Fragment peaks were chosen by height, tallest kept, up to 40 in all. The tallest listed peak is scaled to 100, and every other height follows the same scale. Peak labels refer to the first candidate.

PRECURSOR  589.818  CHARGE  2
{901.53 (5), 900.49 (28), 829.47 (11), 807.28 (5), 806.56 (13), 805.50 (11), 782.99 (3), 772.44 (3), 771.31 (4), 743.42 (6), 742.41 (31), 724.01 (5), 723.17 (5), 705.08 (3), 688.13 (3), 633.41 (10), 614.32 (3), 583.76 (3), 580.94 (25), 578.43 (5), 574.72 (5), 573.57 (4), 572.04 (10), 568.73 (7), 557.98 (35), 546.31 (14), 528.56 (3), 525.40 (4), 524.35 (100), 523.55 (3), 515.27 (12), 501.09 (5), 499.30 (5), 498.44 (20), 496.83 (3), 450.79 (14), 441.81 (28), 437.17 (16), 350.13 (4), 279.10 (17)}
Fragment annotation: 279.10: y(2) +M(+15.99)L, 350.13: y(3) +A, 437.17: y(4) +S, 633.41: y(6) +PV, 546.31: b(3) +(+229.16)-QTS, 742.41: b(5) +PV, 829.47: b(6) +S, 900.49: b(7) +A, 580.94: precursor-H2O++, 743.42: b(5) M+1, 901.53: b(7) M+1
Best match: (+229.16)-QTSPVSAM(+15.99)L
Est. probability: 98%
Lower-ranked matches: n/a
Mods: a TMT 6/10/11-plex tag on the N-terminus and oxidation on M8
Elemental formula: C47[13C]4H88N11[15N]O17S
Calculated monoisotopic mass: 1177.6216 Da
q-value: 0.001
Source protein: EGF-containing fibulin-like extracellular matrix protein 1 (Efemp1, Q8BPB5)
Residues: 441-449
Measured neutral mass: 1177.621 Da
Peptide ends: one end was not made by the enzyme

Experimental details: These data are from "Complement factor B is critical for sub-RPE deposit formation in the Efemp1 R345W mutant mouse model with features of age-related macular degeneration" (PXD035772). Organism(s): Mus musculus. The proteins were cleaved with trypsin. Fragment spectra were generated by CID and measured on Orbitrap Fusion Lumos. Fragment masses are of low resolution, good to about 0.5 m/z.